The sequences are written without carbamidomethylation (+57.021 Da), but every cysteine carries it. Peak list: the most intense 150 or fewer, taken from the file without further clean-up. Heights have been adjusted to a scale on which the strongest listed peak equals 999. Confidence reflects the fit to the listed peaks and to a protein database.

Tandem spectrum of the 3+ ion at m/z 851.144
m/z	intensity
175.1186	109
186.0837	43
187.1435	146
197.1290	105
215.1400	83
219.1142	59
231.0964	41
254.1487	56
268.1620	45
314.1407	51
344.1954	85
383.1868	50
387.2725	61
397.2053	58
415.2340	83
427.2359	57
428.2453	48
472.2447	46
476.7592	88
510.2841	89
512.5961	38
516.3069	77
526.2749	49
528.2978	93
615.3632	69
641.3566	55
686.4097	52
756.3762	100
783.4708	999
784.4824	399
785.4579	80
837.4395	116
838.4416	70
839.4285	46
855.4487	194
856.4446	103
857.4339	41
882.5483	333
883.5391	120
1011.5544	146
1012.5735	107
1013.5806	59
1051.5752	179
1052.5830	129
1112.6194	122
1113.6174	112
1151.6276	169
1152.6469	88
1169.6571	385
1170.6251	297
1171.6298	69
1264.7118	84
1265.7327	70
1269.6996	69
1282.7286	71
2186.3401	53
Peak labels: y1 +R (175.12) | y3 +IV (387.27) | y4 +E (516.31) | y6 +AV (686.41) | y7 +P (783.47) | y8 +V (882.55) | y10 +TE (1112.62) | y11 +G (1169.66) | y12 +L (1282.73) | y19++ (1012.57) | b2 +TL (215.14) | b6 (641.36) | b7 +D (756.38) | b8 +V (855.45) | b10 +PV (1051.58) | b12 +FA (1269.70) | y11-H2O (1151.63) | y11-NH3 (1152.65) | y12-H2O (1264.71) | y12-NH3 (1265.73) | b2-H2O (197.13) | b3-H2O (254.15) | b4-NH3 (383.19) | b8-H2O (837.44) | a2 (187.14) | int. FA (219.11) | int. TE (231.10) | int. PVF (344.20) | int. EVPA (397.21) | int. PVFA (415.23) | b8-H2O M+1 (838.44) | b8 M+1 (856.44) | b10 M+1 (1052.58) | y10 M+1 (1113.62)
Peptide call: TLGQQIDVPVFALGTEVPAVEIVR, confident, 99%
PTMs: none | Elemental formula: C116H191N29O35 | Calculated monoisotopic mass: 2550.4057 Da | Intensity explained: 70% | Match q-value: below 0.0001 | Taxon: Streptococcus pneumoniae | Stretches of unproven order: T1-L2, G3-Q5, P9-V10, F11-A12, T15-E16, A19-V20, I22-V23

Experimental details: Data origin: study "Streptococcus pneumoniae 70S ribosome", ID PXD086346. This one is from Streptococcus pneumoniae TIGR4. Sample conditions: strain: TIGR4; material: purified 70S ribosome; extract: in-gel trypsin digest, three gel slices. Protease: trypsin. Which instrument? Q Exactive HF.